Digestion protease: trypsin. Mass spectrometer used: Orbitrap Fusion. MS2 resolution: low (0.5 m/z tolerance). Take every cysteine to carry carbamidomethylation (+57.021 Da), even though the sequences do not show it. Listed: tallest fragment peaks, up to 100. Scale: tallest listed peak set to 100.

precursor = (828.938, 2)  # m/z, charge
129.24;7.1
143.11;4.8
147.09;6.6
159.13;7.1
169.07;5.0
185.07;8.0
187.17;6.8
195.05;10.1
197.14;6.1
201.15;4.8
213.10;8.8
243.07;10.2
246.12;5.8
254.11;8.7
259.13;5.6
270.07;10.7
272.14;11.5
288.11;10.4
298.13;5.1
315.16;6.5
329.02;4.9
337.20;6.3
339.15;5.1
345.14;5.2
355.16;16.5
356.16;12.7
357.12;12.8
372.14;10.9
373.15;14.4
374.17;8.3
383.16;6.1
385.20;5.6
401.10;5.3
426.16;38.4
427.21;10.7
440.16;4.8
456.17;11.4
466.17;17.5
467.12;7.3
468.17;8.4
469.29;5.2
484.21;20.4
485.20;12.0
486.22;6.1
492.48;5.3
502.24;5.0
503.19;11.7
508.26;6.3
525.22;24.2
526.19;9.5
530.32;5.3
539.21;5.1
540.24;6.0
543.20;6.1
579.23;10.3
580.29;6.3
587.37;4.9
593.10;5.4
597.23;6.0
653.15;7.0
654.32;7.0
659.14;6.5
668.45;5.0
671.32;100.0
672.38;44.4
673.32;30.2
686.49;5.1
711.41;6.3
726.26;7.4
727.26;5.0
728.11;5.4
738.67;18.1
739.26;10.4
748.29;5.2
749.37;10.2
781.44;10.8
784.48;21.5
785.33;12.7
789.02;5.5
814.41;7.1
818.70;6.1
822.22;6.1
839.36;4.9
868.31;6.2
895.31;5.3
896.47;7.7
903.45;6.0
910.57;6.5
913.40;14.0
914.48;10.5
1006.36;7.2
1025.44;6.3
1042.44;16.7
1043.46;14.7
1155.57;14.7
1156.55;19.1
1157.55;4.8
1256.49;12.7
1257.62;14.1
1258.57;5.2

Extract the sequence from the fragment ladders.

Precursor m/z 828.938 at 2+ works out to 1655.861 Da neutral mass.

Series: y; read from: C-terminus; start: water plus a proton (19.018):
y1 147.09: +128.07 = K/Q
y2 246.12: +99.03 = V
y3 374.17: +128.05 = K/Q
y4 503.19: +129.02 = E
y6 671.32: +168.13 = a gap that could be A + P
y7 784.48: +113.16 = L/I
y8 913.40: +128.92 = E
y9 1042.44: +129.04 = E
y10 1155.57: +113.13 = L/I
y11 1256.49: +100.92 = T
The gap from the last y ion to the whole peptide (MH+) is 400.38, which corresponds to an unresolved gap

From the N-terminus, the b series, with one proton (1.007) as its origin:
b ion 288.11: +287.10 = a gap that could be M + R, or T + W
b ion 401.10: +112.99 = L/I
b ion 502.24: +101.14 = T

That gives [287.10]LTLEEL[168.13]E(K/Q)V(K/Q); these steps do not settle the rest. Read L as L or I.

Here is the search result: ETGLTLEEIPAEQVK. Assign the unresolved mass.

- ETG: calculated 287.112, observed 287.10
- PA: calculated 168.090, observed 168.13
The peptide's calculated mass is 1655.862 Da.

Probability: 0.99
Peak assignments: y1 at 147.09; b2-H2O at 213.10; y2 at 246.12; b3-H2O at 270.07; b3 at 288.11; y3-NH3 at 357.12; a4 at 373.15; y3 at 374.17; b4-H2O at 383.16; b4 at 401.10; b5-H2O at 484.21; b5 at 502.24; y4 at 503.19; b6-H2O at 597.23; y6 at 671.32; y6+i at 672.38; b7-H2O at 726.26; y7 at 784.48; y7+i at 785.33; y8-H2O at 895.31; y8-NH3 at 896.47; y8 at 913.40; y9-NH3 at 1025.44; y9 at 1042.44; y10 at 1155.57; y11 at 1256.49